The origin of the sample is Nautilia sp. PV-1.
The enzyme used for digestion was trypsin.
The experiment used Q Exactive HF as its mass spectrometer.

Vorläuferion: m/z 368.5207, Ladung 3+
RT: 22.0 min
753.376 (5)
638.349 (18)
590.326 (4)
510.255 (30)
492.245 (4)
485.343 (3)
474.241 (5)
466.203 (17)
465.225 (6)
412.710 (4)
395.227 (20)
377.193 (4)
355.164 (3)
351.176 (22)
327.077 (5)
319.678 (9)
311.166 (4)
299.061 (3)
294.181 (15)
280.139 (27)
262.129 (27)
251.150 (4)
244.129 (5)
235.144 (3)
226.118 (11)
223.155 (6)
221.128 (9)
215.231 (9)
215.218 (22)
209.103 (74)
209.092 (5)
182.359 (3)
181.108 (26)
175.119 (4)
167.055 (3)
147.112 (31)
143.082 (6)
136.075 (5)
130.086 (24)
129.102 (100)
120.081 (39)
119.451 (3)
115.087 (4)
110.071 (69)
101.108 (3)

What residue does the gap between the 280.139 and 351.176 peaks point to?
Subtraction gives 71.037, which matches the residue mass of alanine (A) (71.037).

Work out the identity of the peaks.
ion	m/z
y1	147.11
y2	294.18
y3	395.23
y4	510.26
y5	638.35
y5++	319.68
y6	753.38
y6++	377.19
y7++	412.71
b2	209.10
b3	280.14
b4	351.18
b5	466.20
b7++	355.16
y1-H2O	129.10
y1-NH3	130.09
y4-H2O	492.25
y5-NH3++	311.17
b3-H2O	262.13
a2	181.11
internal AA-CO	115.09
internal AA	143.08
internal N[Deamidated]K	244.13
imm K	101.11
imm H	110.07
imm F	120.08

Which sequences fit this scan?
HAAAN[Deamidated]KDTFK (confident)

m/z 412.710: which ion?
m/z 412.710 corresponds to y7++, i.e. the last 7 residues (ANKDTFK), charge 2+.

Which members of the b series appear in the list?
b2, b3, b4, b5 and b7.

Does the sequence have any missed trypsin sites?
1 altogether: after K6.

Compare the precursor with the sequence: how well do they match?
The mass error is -0.4 ppm, as the calculated m/z is 368.5209.